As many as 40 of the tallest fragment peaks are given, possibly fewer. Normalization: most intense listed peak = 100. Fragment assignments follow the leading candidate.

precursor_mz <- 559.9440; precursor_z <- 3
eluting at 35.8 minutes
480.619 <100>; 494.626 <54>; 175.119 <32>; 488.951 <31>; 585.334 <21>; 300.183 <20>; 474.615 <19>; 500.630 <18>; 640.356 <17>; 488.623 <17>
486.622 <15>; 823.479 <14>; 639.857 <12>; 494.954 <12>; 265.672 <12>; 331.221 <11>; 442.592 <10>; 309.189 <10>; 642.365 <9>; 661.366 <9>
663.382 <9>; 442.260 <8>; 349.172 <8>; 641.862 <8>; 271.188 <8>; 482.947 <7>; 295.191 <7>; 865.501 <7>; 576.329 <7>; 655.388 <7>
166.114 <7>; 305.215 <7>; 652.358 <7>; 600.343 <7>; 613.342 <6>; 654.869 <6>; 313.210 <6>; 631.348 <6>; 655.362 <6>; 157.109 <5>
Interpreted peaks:
175.119: y1 +R
331.221: y2 +R
166.114: y2^2
442.260: y7^2
157.109: y1-H2O
313.210: y2-H2O
655.362: y5-H2O
865.501: y7-H2O
265.672: b2-H3PO4^2
349.172: b3-H3PO4^2
305.215: intact tag
Candidate sequences:
  (tmtpro)-S(ph)RS(ph)PLLNDRR, probability 90%
Elemental formula: C57[13C]7H115N21[15N]2O25P2 | Monoisotopic mass: 1676.8085 Da | Precursor mass error: +1.0 ppm | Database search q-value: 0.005 | Organism: Homo sapiens

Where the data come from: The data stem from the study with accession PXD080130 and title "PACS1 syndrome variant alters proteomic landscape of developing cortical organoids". Sample origin: Homo sapiens. The sample: material: cortical organoids. Proteolysis was carried out with trypsin. Instrument: Orbitrap Fusion Lumos, HCD.